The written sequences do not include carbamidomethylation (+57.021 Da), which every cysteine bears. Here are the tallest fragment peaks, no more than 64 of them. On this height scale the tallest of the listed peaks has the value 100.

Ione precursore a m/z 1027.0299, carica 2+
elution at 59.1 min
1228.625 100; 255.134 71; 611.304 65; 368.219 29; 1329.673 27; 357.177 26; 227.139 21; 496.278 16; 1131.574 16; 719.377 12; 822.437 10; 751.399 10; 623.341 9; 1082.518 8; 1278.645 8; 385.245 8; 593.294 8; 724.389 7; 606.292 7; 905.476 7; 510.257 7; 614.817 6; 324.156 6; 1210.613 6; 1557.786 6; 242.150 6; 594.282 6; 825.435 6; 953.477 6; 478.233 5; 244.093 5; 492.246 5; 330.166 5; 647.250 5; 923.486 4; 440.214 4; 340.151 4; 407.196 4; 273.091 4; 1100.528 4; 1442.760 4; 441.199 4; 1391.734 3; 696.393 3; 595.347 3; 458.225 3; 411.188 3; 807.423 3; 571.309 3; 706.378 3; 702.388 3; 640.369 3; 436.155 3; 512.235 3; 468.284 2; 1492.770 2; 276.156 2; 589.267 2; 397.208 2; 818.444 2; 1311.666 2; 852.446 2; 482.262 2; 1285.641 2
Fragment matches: {"1228.63": "y(11)", "255.13": "b(2)", "611.30": "b(5)", "368.22": "b(3)", "1329.67": "y(12)", "357.18": "LQD internal", "227.14": "a(2)", "496.28": "b(4)", "1131.57": "y(10)", "719.38": "y(6)", "623.34": "PPESVL internal", "593.29": "b(5)-H2O", "724.39": "b(6)", "606.29": "y(5)", "905.48": "y(8)", "510.26": "PPESV internal", "614.82": "y(11)++", "324.16": "PPE internal", "1210.61": "y(11)-H2O", "1557.79": "y(14)", "242.15": "LQ internal", "594.28": "b(5)-NH3", "825.44": "b(7)", "478.23": "y(4)", "244.09": "QD internal", "330.17": "DIT internal", "407.20": "y(3)", "1442.76": "y(13)", "696.39": "a(6)", "458.23": "QDIT internal", "411.19": "PPES internal", "807.42": "b(7)-H2O", "706.38": "b(6)-H2O", "468.28": "a(4)", "276.16": "y(2)", "589.27": "y(5)-NH3", "818.44": "y(7)", "1311.67": "y(12)-H2O"}
Best hit: (+26.02)-VELQDITPPESVLQAMEK, probability 0.85 or another sequence or form, probability 0.15
PTMs: an acetaldehyde adduct on the N-terminus | Matched intensity: 82% | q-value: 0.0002 | Stretches of unproven order: V1-E2, P9-E10, E17-K18

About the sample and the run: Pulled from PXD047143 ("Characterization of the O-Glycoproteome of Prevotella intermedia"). Taxon: Prevotella intermedia ATCC 25611 = DSM 20706. The sample: strain: ATCC 25611. The digesting enzyme was trypsin. MS used: Orbitrap Fusion Lumos.